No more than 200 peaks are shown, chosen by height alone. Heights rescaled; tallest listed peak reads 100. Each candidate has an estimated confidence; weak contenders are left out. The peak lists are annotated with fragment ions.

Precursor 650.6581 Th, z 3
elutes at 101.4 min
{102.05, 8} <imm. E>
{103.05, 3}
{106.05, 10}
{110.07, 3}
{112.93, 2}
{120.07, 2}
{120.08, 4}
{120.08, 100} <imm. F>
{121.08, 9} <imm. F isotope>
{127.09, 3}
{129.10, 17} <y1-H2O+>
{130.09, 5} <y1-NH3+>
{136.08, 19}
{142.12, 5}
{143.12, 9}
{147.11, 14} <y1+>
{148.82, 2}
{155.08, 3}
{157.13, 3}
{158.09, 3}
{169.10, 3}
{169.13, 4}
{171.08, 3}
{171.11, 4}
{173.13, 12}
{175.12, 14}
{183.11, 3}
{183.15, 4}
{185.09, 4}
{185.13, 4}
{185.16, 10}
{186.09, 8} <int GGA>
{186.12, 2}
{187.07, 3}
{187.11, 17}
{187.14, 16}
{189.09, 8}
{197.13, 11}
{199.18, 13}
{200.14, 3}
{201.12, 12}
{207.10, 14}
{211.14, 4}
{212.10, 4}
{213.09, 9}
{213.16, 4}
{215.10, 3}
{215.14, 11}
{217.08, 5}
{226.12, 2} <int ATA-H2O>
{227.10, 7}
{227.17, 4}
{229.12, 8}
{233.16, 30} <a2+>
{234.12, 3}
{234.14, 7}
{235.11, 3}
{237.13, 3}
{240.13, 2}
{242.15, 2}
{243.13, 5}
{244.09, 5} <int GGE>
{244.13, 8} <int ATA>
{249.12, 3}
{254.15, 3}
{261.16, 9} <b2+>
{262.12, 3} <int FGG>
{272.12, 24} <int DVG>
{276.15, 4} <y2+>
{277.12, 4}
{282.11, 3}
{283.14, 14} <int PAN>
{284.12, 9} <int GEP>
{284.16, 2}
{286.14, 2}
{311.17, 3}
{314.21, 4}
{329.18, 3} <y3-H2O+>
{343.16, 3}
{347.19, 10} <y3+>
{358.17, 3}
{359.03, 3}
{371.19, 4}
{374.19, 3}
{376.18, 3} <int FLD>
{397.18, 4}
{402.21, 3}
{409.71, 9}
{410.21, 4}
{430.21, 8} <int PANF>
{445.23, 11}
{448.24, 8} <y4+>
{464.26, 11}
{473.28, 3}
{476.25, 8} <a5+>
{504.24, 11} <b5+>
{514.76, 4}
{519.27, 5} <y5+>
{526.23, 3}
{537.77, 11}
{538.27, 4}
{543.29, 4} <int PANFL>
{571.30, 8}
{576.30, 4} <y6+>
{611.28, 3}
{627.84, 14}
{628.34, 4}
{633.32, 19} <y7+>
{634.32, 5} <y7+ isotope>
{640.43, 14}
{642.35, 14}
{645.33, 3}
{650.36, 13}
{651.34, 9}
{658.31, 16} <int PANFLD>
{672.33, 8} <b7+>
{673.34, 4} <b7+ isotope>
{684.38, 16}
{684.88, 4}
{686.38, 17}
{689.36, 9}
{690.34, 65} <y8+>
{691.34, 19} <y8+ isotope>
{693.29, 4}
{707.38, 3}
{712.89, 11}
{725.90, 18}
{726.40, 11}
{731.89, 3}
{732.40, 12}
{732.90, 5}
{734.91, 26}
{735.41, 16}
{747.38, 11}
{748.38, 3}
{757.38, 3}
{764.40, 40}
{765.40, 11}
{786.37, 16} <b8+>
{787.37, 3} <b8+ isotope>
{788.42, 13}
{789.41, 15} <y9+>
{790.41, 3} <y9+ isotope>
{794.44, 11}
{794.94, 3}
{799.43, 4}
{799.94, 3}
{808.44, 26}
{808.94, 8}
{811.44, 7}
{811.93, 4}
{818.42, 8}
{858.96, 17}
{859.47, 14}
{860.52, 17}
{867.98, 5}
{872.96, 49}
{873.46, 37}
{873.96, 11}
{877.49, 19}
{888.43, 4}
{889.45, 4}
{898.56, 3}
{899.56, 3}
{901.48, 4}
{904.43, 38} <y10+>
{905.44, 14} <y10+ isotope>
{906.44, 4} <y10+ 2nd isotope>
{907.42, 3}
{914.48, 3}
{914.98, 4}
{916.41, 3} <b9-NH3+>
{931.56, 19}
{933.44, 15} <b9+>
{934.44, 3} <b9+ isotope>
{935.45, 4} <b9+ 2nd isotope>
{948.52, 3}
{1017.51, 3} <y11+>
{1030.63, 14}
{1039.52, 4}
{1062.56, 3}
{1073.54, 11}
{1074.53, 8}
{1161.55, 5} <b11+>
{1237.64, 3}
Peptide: LFGGEPANFLDVGGGATAEK (firm)
Chemical formula: C87H132N22O29; Matched intensity: 35%; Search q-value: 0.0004; Neutral mass: 1948.952 Da; Order not shown by the fragments: L1-F2, G3-E5, P6-A7

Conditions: Digested with trypsin. Mass spectrometer used: Q Exactive HF.